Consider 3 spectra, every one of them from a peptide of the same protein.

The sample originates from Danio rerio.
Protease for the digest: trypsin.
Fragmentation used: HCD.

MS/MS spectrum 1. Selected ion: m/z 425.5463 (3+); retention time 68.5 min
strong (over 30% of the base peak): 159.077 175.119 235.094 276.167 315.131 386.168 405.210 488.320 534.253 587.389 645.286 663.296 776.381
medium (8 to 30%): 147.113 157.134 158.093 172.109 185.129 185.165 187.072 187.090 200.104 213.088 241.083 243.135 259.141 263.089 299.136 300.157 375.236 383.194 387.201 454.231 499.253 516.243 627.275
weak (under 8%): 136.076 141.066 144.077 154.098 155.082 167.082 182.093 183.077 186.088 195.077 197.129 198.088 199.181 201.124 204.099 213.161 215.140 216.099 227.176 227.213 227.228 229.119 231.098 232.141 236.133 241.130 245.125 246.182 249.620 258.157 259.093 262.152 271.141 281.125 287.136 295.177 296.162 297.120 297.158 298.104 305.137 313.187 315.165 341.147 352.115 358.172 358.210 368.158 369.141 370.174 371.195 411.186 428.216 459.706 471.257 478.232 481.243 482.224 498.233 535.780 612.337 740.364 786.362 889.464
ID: DAQALLEEETR, probability 99%
Ion assignments: 157.13 int. AL-CO, 158.09 y(1)-NH3+, 159.08 a(2)+, 172.11 int. AQ-CO, 175.12 y(1)+, 185.13 int. AL, 187.07 b(2)+, 199.18 int. LL-CO, 200.10 int. AQ, 213.09 int. ET-H2O, 215.14 int. LE-CO, 227.18 int. LL, 231.10 int. ET, 241.08 int. EE-H2O, 243.14 int. LE, 258.16 y(2)-H2O+, 259.09 int. EE, 259.14 y(2)-NH3+, 271.14 int. AQA, 276.17 y(2)+, 287.14 a(3)+, 297.12 b(3)-H2O+, 298.10 b(3)-NH3+, 313.19 int. QAL, 315.13 b(3)+, 358.17 a(4)+, 368.16 b(4)-H2O+, 369.14 b(4)-NH3+, 386.17 b(4)+, 387.20 y(3)-H2O+, 405.21 y(3)+, 471.26 a(5)+, 481.24 b(5)-H2O+, 482.22 b(5)-NH3+, 499.25 b(5)+, 516.24 y(4)-H2O+, 534.25 y(4)+, 535.78 y(9)-H2O++, 612.34 b(6)+, 645.29 y(5)-H2O+, 663.30 y(5)+, 776.38 y(6)+, 889.46 y(7)+

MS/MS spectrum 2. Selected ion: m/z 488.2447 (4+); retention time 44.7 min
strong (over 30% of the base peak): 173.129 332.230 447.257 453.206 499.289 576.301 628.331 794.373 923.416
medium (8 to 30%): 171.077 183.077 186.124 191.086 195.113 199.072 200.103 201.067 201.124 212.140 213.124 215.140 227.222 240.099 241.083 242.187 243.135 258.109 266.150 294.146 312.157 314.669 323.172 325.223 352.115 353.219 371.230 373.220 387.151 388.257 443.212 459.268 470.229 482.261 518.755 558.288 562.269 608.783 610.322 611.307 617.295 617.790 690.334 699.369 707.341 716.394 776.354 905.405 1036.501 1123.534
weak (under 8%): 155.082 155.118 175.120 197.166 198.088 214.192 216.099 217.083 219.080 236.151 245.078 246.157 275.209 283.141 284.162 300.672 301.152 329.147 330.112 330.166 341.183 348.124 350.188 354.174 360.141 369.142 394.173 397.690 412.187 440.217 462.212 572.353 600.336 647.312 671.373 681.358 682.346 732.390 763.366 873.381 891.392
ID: KIEQEAQSLESMEDGKK, probability 99%
Ion assignments: 173.13 int. SL-CO, 186.12 int. GK, 191.09 int. SM-CO, 198.09 int. QS-H2O, 199.07 int. ES-H2O, 200.10 int. AQ, 201.12 int. SL, 214.19 a(2)+, 215.14 int. IE-CO, 216.10 int. QS, 217.08 int. ES, 219.08 int. SM, 240.10 int. EQ-H2O, 242.19 b(2)+, 243.14 int. IE, 245.08 int. ED, 258.11 int. EQ, 275.21 y(2)+, 301.15 int. DGK, 312.16 int. SLE-H2O, 314.67 b(5)++, 329.15 int. QEA, 330.11 int. ESM-H2O, 330.17 int. SLE, 332.23 y(3)+, 341.18 b(6)-H2O++, 348.12 int. ESM, 350.19 b(6)++, 353.22 b(3)-H2O+, 354.17 y(6)++, 369.14 int. EQE-H2O, 371.23 b(3)+, 387.15 int. EQE, 397.69 y(7)++, 447.26 y(4)+, 453.21 y(8)-H2O++, 462.21 y(8)++, 482.26 b(4)-NH3+, 499.29 b(4)+, 518.76 y(9)++, 558.29 y(5)-H2O+, 562.27 y(10)++, 576.30 y(5)+, 600.34 a(5)+, 610.32 b(5)-H2O+, 611.31 b(5)-NH3+, 617.30 y(11)-H2O++, 617.79 y(11)-NH3++, 628.33 b(5)+, 671.37 a(6)+, 681.36 b(6)-H2O+, 682.35 b(6)-NH3+, 699.37 b(6)+, 707.34 y(6)+, 794.37 y(7)+, 905.41 y(8)-H2O+, 923.42 y(8)+, 1036.50 y(9)+, 1123.53 y(10)+

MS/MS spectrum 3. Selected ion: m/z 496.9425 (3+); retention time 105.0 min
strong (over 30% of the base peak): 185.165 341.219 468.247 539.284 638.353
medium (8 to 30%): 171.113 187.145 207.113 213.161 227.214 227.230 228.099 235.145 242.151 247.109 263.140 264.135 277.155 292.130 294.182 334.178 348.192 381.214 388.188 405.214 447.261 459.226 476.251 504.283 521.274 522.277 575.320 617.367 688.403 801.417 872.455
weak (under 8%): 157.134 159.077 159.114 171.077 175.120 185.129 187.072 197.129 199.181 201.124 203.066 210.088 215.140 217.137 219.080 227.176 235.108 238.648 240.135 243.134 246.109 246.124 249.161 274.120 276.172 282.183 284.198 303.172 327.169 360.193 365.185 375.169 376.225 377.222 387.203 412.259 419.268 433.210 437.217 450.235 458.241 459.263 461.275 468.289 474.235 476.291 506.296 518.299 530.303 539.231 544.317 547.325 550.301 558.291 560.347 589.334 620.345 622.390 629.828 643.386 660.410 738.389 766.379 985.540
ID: VIQYLAYVASSFK, probability 99%
Ion assignments: 157.13 int. LA-CO, 159.08 int. AS, 171.11 int. VA, 185.13 int. LA, 185.17 a(2)+, 207.11 int. AY-CO, 213.16 b(2)+, 228.10 int. ASS-H2O, 235.11 int. AY, 235.15 int. YV-CO, 242.15 int. IQ, 246.11 int. ASS, 263.14 int. YV, 264.14 int. QY-CO, 276.17 y(2)-H2O+, 277.16 y(2)-NH3+, 292.13 int. QY, 294.18 y(2)+, 334.18 int. AYV, 341.22 b(3)+, 348.19 int. YLA, 381.21 y(3)+, 405.21 int. IQY, 447.26 int. LAYV, 450.24 y(4)-H2O+, 468.25 y(4)+, 476.25 int. QYLA, 476.29 a(4)+, 504.28 b(4)+, 518.30 int. IQYL, 521.27 y(5)-H2O+, 539.28 y(5)+, 617.37 b(5)+, 620.35 y(6)-H2O+, 629.83 y(11)-H2O++, 638.35 y(6)+, 660.41 a(6)+, 688.40 b(6)+, 801.42 y(7)+, 872.46 y(8)+, 985.54 y(9)+

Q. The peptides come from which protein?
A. Myosin-9a isoform X1 (myh9a, A0A8M2BD16).